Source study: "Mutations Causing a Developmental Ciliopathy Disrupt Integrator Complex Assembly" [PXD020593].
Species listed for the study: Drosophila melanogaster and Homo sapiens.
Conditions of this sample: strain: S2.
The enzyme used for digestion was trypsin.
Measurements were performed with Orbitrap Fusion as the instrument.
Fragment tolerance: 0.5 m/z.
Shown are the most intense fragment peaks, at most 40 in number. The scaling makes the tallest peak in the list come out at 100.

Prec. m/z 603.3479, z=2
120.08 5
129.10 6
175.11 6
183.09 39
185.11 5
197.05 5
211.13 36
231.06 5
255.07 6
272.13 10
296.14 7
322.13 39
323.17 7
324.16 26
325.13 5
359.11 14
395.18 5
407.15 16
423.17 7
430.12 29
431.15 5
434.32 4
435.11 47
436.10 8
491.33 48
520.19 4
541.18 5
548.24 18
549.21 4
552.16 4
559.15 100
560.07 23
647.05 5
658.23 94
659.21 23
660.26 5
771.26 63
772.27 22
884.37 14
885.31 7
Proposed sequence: [-17.0265]-QIPLLVEASPR, 0.99
Modifications: cyclisation to pyroglutamate on the N-terminus | Molecular formula: C55H92N14O16 | Theoretical neutral mass: 1204.6816 Da | Precursor error: -0.3 ppm | Intensity explained: 78% | Observed mass: 1204.681 Da | Residues the ladder does not order: Q1-I2
Annotation: 175.11 y1; 272.13 y2; 359.11 y3; 430.12 y4; 559.15 y5; 658.23 y6; 771.26 y7; 884.37 y8; 491.33 y9^2; 322.13 b3; 435.11 b4; 548.24 b5; 255.07 y2-NH3; 541.18 y5-H2O; 197.05 a2; 407.15 a4; 520.19 a5; 431.15 y4 iso1; 436.10 b4 iso1; 549.21 b5 iso1; 560.07 y5 iso1; 659.21 y6 iso1; 772.27 y7 iso1; 885.31 y8 iso1